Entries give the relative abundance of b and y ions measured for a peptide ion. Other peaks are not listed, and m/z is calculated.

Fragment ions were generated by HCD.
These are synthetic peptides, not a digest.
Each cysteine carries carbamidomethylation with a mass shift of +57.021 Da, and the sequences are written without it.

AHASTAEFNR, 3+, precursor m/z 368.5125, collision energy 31
175.119 [929] = y1
209.103 [629] = b2
218.619 [60] = y3^2
280.140 [420] = b3
289.162 [410] = y2
367.172 [100] = b4
436.230 [999] = y3
468.220 [200] = b5
539.257 [170] = b6
565.273 [609] = y4

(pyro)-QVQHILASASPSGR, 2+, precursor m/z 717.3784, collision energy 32
175.119 [40] = y1
211.108 [20] = b2
232.140 [10] = y2
339.166 [50] = b3
416.225 [120] = y4
476.225 [869] = b4
503.257 [100] = y5
548.299 [140] = y11^2
574.294 [110] = y6
589.309 [430] = b5
612.328 [10] = y12^2
661.326 [340] = y7
702.393 [200] = b6
732.363 [559] = y8
773.430 [90] = b7
845.448 [999] = y9
860.462 [10] = b8
958.532 [360] = y10
1018.532 [10] = b10
1095.591 [80] = y11

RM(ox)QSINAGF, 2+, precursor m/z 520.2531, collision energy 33
166.086 [999] = y1
223.108 [659] = y2
260.121 [80] = b4^2
294.145 [90] = y3
316.663 [40] = b5^2
373.684 [100] = b6^2
408.188 [30] = y4
409.203 [320] = b7^2
432.202 [100] = b3
437.714 [20] = b8^2
519.234 [290] = b4
632.318 [460] = b5
746.361 [699] = b6
817.398 [320] = b7
874.420 [350] = b8

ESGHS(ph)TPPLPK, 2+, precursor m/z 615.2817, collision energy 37
147.113 [240] = y1
244.166 [999] = y2
357.250 [20] = y3
411.162 [50] = b4
454.302 [30] = y4
478.734 [40] = y8^2
551.355 [160] = y5
652.403 [30] = y6
679.208 [30] = b6

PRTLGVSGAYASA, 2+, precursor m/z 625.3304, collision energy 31
177.087 [639] = y2
248.124 [130] = y3
254.161 [40] = b2
384.722 [170] = b8^2
411.187 [30] = y4
420.240 [340] = b9^2
468.293 [40] = b4
501.772 [330] = b10^2
525.314 [30] = b5
537.291 [150] = b11^2
580.807 [80] = b12^2
624.383 [220] = b6
711.415 [70] = b7
768.436 [160] = b8
782.368 [40] = y9
839.473 [999] = b9
1002.537 [559] = b10
1073.574 [440] = b11

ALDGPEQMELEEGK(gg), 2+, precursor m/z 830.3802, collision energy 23
185.128 [310] = b2
261.156 [370] = y1
300.155 [360] = b3
318.177 [999] = y2
357.177 [140] = b4
447.220 [539] = y3
576.262 [519] = y4
583.272 [140] = b6
652.295 [360] = y10^2
680.806 [559] = y11^2
689.346 [430] = y5
711.331 [230] = b7
738.320 [969] = y12^2
794.862 [110] = y13^2
818.389 [430] = y6
842.371 [240] = b8
949.430 [490] = y7
971.414 [290] = b9
1077.488 [170] = y8
1084.498 [310] = b10
1206.531 [60] = y9
1213.541 [340] = b11
1303.583 [390] = y10
1342.583 [350] = b12
1360.605 [290] = y11
1399.605 [100] = b13
1475.632 [300] = y12

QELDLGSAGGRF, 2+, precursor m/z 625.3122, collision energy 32
166.086 [40] = y1
258.108 [190] = b2
371.193 [70] = b3
379.209 [20] = y3
436.230 [140] = y4
486.219 [50] = b4
507.267 [150] = y5
542.773 [100] = b11^2
594.299 [230] = y6
599.304 [20] = b5
651.321 [999] = y7
764.405 [470] = y8
879.432 [390] = y9
992.516 [370] = y10
1121.559 [70] = y11

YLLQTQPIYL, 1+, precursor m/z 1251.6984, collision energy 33
277.155 [999] = b2
295.165 [460] = y2
390.239 [270] = b3
408.249 [20] = y3
505.302 [470] = y4
518.297 [240] = b4
619.345 [200] = b5
633.361 [40] = y5
747.404 [80] = b6
844.456 [60] = b7

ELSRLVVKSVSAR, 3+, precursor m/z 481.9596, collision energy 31
175.119 [120] = y1
243.134 [20] = b2
246.156 [20] = y2
300.179 [30] = b5^2
324.195 [160] = y6^2
333.188 [220] = y3
349.713 [20] = b6^2
373.730 [50] = y7^2
432.257 [200] = y4
463.295 [10] = b8^2
486.267 [40] = b4
506.811 [80] = b9^2
519.289 [999] = y5
599.351 [80] = b5
601.372 [230] = y11^2
647.383 [300] = y6
657.914 [50] = y12^2
698.420 [250] = b6
746.452 [100] = y7
797.488 [350] = b7
925.583 [40] = b8

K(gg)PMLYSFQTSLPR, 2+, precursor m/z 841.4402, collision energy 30
175.119 [50] = y1
272.172 [260] = y2
340.198 [370] = b2
385.256 [50] = y3
471.238 [480] = b3
472.288 [60] = y4
573.336 [140] = y5
584.322 [380] = b4
701.394 [140] = y6
720.371 [230] = y12^2
747.386 [230] = b5
834.418 [70] = b6
848.462 [200] = y7
935.495 [709] = y8
981.486 [60] = b7
1098.558 [999] = y9
1109.545 [30] = b8
1211.642 [460] = y10
1342.682 [450] = y11
1410.709 [30] = b11
1439.735 [509] = y12

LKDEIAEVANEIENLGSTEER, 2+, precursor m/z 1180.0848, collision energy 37
175.119 [509] = y1
242.186 [350] = b2
304.162 [480] = y2
357.213 [350] = b3
433.204 [80] = y3
486.256 [480] = b4
534.252 [150] = y4
599.340 [170] = b5
621.284 [190] = y5
670.377 [130] = b6
678.305 [669] = y6
731.344 [40] = y13^2
791.389 [290] = y7
799.420 [180] = b7
898.488 [110] = b8
905.432 [579] = y8
969.525 [60] = b9
1034.475 [500] = y9
1083.568 [40] = b10
1147.559 [440] = y10
1276.602 [310] = y11
1390.645 [380] = y12
1461.682 [999] = y13
1560.750 [420] = y14
1689.793 [290] = y15
1760.830 [440] = y16
1873.914 [100] = y17

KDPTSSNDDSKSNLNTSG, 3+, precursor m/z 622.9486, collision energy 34
163.071 [999] = y2
244.129 [592] = b2
264.119 [232] = y3
442.230 [186] = b4
529.262 [244] = b5
569.255 [93] = y11^2
616.294 [151] = b6
631.778 [93] = b12^2
688.800 [372] = b13^2
713.308 [116] = y14^2
730.337 [116] = b7
745.342 [395] = b14^2
802.363 [395] = b15^2
845.364 [174] = b8
852.887 [116] = b16^2
960.391 [279] = b9
1047.422 [174] = b10

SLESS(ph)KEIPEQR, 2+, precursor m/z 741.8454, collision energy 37
175.119 [220] = y1
201.123 [390] = b2
303.178 [320] = y2
330.166 [70] = b3
432.220 [30] = y3
450.251 [40] = y7^2
529.273 [999] = y4
642.357 [400] = y5
771.400 [330] = y6
841.334 [30] = b7
899.495 [60] = y7

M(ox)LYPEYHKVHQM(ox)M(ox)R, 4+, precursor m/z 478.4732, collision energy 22
261.127 [100] = b2
299.128 [30] = y4^2
366.848 [30] = y8^3
417.191 [20] = y6^2
421.202 [210] = y9^3
424.190 [100] = b3
464.217 [30] = y10^3
481.239 [50] = y7^2
496.568 [999] = y11^3
549.768 [60] = y8^2
550.922 [959] = y12^3
588.617 [110] = y13^3
589.289 [60] = b9^2
631.300 [40] = y9^2
650.285 [20] = b5
657.819 [10] = b10^2
695.821 [20] = y10^2
744.348 [70] = y11^2